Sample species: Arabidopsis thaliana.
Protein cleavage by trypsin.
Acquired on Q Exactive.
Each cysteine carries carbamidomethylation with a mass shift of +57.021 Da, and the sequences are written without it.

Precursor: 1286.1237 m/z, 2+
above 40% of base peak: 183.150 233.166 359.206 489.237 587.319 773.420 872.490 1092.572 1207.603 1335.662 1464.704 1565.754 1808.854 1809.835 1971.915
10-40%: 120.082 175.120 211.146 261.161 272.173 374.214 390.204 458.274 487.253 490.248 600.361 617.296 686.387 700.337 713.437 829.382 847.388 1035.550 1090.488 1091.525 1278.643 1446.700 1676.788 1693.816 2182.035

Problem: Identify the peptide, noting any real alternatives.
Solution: LFEPIYDQTEGADGYVSVEVSPR
P(correct): 0.99

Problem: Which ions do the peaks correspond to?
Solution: imm(F) = 120.082, y1 = 175.120, internal-PI-CO = 183.150, internal-PI = 211.146, a2 = 233.166, b2 = 261.161, y2 = 272.173, y3 = 359.206, b3 = 390.204, y4 = 458.274, b4 = 487.253, internal-PIYD = 489.237, y5 = 587.319, internal-PIYDQ = 617.296, y6 = 686.387, y7 = 773.420, y8 = 872.490, y9 = 1035.550, y20++ = 1091.525, y10 = 1092.572, y11 = 1207.603, y12 = 1278.643, y13 = 1335.662, y14-H2O = 1446.700, y14 = 1464.704, y15 = 1565.754, y16-NH3 = 1676.788, y16 = 1693.816, y17 = 1808.854, y18 = 1971.915, y20 = 2182.035